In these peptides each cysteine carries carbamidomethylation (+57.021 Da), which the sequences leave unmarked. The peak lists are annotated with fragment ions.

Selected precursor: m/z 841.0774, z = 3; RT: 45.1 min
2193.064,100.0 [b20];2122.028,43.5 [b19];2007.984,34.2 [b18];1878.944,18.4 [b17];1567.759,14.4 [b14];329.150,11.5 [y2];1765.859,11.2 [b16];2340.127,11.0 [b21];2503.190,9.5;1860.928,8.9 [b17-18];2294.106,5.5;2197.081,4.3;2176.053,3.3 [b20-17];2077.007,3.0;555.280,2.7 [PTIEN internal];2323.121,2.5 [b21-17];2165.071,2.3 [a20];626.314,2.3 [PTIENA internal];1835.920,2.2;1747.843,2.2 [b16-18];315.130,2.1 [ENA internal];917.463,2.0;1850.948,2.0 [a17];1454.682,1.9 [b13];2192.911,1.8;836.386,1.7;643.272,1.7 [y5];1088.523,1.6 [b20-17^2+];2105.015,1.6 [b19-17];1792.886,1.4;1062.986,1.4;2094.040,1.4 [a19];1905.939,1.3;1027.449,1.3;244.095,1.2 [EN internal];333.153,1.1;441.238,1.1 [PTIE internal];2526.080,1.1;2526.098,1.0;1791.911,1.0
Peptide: SEIAM(+15.99)DRLAEAHNLPTIENAFY (90%)
Modified residues: oxidation on M5
Intensity explained: 88%
Precursor neutral mass: 2520.210 Da

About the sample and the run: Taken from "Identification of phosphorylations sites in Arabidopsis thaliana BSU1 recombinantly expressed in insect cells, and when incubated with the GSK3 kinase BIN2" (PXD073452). In terms of species, the sample is from Arabidopsis thaliana. The study maps in vitro phosphorylation sites of the Arabidopsis phosphatase BSU1 (Kelch domain, phosphatase domain and full-length protein) expressed in baculovirus-infected insect cells. The proteins were analysed alone (control) or after incubation with the GSK3 kinase BIN2 expressed in E. coli, with ATP and MgCl2. Digest: chymotrypsin.